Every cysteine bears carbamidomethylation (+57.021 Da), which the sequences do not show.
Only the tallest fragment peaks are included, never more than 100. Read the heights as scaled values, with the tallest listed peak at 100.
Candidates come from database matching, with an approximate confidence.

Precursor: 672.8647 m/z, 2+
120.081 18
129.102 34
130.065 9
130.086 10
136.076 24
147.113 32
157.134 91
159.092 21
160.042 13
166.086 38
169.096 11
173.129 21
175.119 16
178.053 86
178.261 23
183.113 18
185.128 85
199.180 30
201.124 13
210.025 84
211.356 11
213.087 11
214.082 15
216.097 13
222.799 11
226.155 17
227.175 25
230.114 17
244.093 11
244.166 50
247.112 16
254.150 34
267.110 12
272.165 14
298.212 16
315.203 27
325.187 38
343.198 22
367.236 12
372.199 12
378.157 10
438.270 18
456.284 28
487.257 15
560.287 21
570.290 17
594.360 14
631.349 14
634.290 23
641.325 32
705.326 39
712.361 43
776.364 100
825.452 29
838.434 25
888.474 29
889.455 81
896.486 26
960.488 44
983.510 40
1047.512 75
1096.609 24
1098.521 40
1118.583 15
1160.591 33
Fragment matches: 147.113 (y1 +K), 244.166 (y2 +P), 487.257 (y4 +NE), 634.290 (y5 +M[+15.9949]), 705.326 (y6 +A), 776.364 (y7 +A), 889.455 (y8 +I), 960.488 (y9 +A), 1047.512 (y10 +S), 1160.591 (y11 +L), 185.128 (b2 +AI), 298.212 (b3 +L), 456.284 (b5 +SA), 129.102 (y1-H2O), 130.086 (y1-NH3), 226.155 (y2-H2O), 570.290 (y5-CH4SO), 641.325 (y6-CH4SO), 712.361 (y7-CH4SO), 825.452 (y8-CH4SO), 896.486 (y9-CH4SO), 1096.609 (y11-CH4SO), 367.236 (b4-H2O), 438.270 (b5-H2O), 157.134 (a2), 343.198 (SAIA internal)
Top hit: AILSAIAAM[+15.9949]NEPK
Probability correct: 99%
Modifications: oxidation on M9
Monoisotopic mass: 1343.7119 Da
Precursor mass error: +2.2 ppm
Protein: Heterochromatin protein 1-binding protein 3 (Hp1bp3, Q3TEA8)
Residues: 345-357
Protein's organism: Mus musculus
Precursor neutral mass: 1343.715 Da
Termini: one end was not made by the enzyme
Order taken from the database: A1-I2, N10-E11

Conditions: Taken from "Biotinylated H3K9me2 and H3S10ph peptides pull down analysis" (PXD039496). organism=Mus musculus. Conditions of this sample: strain: EGFP-SSC cell line; material: spermatogonial stem cell lysate; treatment: H3K9me2 peptide bait; time: 48 h differentiation co-culture; extract: biotin-streptavidin peptide pull-down, on-bead digest. Enzyme used for proteolysis: trypsin. Data were collected on Orbitrap Fusion Lumos. Fragment m/z values are singly charged equivalents where a charge could be assigned, and as recorded otherwise.